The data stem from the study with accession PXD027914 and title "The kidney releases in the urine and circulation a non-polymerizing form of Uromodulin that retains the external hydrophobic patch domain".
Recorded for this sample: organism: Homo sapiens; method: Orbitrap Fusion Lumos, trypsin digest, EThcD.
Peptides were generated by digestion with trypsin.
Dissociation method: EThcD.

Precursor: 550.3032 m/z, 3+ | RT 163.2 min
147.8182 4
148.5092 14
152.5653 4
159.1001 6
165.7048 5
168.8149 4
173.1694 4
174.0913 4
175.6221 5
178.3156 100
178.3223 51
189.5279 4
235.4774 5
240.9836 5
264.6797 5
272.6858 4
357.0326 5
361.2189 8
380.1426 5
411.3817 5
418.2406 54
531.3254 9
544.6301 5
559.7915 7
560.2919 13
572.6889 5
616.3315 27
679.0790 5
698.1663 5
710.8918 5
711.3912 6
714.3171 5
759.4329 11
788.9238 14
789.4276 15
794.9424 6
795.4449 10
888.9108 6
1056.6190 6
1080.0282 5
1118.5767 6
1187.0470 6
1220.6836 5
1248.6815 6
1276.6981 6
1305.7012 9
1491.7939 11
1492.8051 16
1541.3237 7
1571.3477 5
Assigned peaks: [(361.2189, "y3 +SVR"), (418.2406, "y4 +G"), (531.3254, "y5 +L"), (759.4329, "y7 +DL"), (710.8918, "y13^2"), (159.1001, "z1 +R"), (1056.6190, "z10"), (1276.6981, "z12 +GY"), (1118.5767, "b10"), (1248.6815, "c11"), (1305.7012, "c12 +G"), (1491.7939, "c14 +SV"), (1220.6836, "z11+1"), (544.6301, "p-17^3"), (711.3912, "y13^2 13C"), (1492.8051, "c14 13C")]
Putative IDs:
#1 DIQGYTLVDLLGSVR (confidence 0.99)
PTMs: none
Formula: C73H121N19O24
Calculated mass: 1647.8832 Da
Precursor mass error: +2.8 ppm
Explained intensity: 31%
Bond coverage: 8 of 14
Residues whose order the peaks leave open: D1-I2, G4-Y5, T6-V8, D9-L10, S13-V14